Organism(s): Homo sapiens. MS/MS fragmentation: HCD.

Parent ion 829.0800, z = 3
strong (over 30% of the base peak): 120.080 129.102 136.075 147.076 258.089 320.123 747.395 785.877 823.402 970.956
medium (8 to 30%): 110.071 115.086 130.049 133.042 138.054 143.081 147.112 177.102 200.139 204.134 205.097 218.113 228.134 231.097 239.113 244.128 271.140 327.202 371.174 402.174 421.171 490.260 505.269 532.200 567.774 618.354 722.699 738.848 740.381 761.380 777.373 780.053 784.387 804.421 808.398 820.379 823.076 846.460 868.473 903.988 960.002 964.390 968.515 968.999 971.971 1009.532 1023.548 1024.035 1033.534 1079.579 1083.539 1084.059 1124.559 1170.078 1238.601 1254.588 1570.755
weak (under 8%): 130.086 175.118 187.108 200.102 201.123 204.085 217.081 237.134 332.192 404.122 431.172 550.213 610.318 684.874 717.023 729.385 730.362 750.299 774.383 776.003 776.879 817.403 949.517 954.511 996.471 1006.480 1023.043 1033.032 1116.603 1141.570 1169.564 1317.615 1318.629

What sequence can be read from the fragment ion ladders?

Precursor m/z 829.0800 at 3+ works out to 2484.218 Da neutral mass.

Starting from water plus a proton (19.018), the y series reads from the C-terminus:
y1 147.112: +128.094 = K
y2 204.134: +57.022 = G
y3 332.192: +128.058 = Q
y5 490.260: +158.068 = possibly A + S, or G + T (order not shown)
y6 618.354: +128.094 = K
y7 747.395: +129.041 = E
y8 846.460: +99.065 = V
y9 1009.532: +163.072 = Y
y10 1124.559: +115.027 = D
y11 1238.601: +114.042 = N
From: last y ion; to: whole peptide (MH+); difference: 1246.62 = a stretch of undetermined residues

Start at 1.007 (a proton) and follow the b series from the N-terminus:
b2 205.097: +204.090 = possibly F + G (order not shown)
b3 320.123: +115.026 = D
b4 421.171: +101.048 = T
b5 550.213: +129.042 = E
b7 750.299: +200.086 = possibly A + E (order not shown)
b9 1006.480: +256.181 = a mass that would fit K + K

Joining the ladders at b 1006.480 and y 1238.601: 241.15 = possibly L/I + Q (order not shown)

These singly charged ions give only part of the sequence: (204.090 Da)DTE(200.086 Da)(256.181 Da)(241.15 Da)NDYVEK(158.068 Da)QGK.

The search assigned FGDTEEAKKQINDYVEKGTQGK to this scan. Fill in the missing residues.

FG accounts for the 204.090 gap (calc. 204.090).
EA accounts for the 200.086 gap (calc. 200.080).
KK accounts for the 256.181 gap (calc. 256.190).
QI accounts for the 241.15 gap (calc. 241.143).
GT accounts for the 158.068 gap (calc. 158.069).
The peptide's calculated mass is 2484.213 Da.

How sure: 0.99
Annotation: 120.080: F immonium, 129.102: y1-H2O, 130.086: y1-NH3, 136.075: Y immonium, 147.112: y1, 177.102: a2, 187.108: y2-NH3, 200.139: AK internal, 204.134: y2, 205.097: b2, 217.081: DT internal, 228.134: IN internal, 231.097: TE internal, 320.123: b3, 332.192: y3, 421.171: b4, 490.260: y5, 505.269: y9²⁺, 532.200: b5-H2O, 550.213: b5, 567.774: b10²⁺, 618.354: y6, 722.699: y19³⁺, 729.385: y7-H2O, 730.362: y7-NH3, 738.848: b13²⁺, 740.381: y13²⁺, 747.395: y7, 750.299: b7, 780.053: y21³⁺, 804.421: y14²⁺, 820.379: b14²⁺, 823.076: parent-H2O³⁺, 823.402: parent-NH3³⁺, 846.460: y8, 868.473: y15²⁺, 903.988: y16²⁺, 960.002: y17-NH3²⁺, 968.515: y17²⁺, 1006.480: b9, 1009.532: y9, 1024.035: y18-H2O²⁺, 1033.032: y18²⁺, 1033.534: y18²⁺ iso1, 1083.539: y19²⁺, 1124.559: y10, 1169.564: y21²⁺, 1170.078: b21²⁺, 1238.601: y11